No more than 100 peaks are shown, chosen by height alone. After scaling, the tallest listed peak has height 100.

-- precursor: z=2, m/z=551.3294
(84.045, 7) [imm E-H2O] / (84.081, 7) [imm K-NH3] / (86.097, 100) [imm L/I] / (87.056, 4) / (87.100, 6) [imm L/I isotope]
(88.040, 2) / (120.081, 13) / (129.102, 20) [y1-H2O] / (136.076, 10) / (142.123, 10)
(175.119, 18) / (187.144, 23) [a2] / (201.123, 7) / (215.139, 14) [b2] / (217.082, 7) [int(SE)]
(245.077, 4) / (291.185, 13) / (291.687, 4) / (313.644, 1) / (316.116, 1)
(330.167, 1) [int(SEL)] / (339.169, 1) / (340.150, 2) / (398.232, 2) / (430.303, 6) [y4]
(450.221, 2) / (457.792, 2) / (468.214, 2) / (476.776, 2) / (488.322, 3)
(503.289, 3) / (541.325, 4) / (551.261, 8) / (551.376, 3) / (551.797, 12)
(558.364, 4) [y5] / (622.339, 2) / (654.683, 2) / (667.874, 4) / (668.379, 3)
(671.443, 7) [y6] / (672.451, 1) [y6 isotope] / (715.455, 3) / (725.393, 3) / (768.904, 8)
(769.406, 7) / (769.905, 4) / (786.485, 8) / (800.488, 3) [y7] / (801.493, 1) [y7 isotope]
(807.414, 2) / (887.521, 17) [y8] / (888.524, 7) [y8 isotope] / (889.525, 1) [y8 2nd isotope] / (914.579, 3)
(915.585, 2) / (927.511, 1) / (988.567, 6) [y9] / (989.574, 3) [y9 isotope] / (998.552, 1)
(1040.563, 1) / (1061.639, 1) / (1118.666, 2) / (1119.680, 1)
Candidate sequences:
- LTSELQGLLK 0.99
Elemental formula: C49H88N12O16; Monoisotopic mass: 1100.6441 Da; Mass error: +0.1 ppm; Neutral mass: 1100.644 Da; Residues whose order the peaks leave open: G7-K10
Apparently also in the isolation window: ISDSEGFKANLSLLR [z=3] - y1 175.12, b2 201.12, y4 488.32, y7 786.49, y8 914.58, y10 1118.67

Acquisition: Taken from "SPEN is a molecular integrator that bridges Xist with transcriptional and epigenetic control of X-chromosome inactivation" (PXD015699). The sample is from Mus musculus. Digestion: trypsin. Fragment spectra were generated by HCD and measured on Q Exactive HF-X.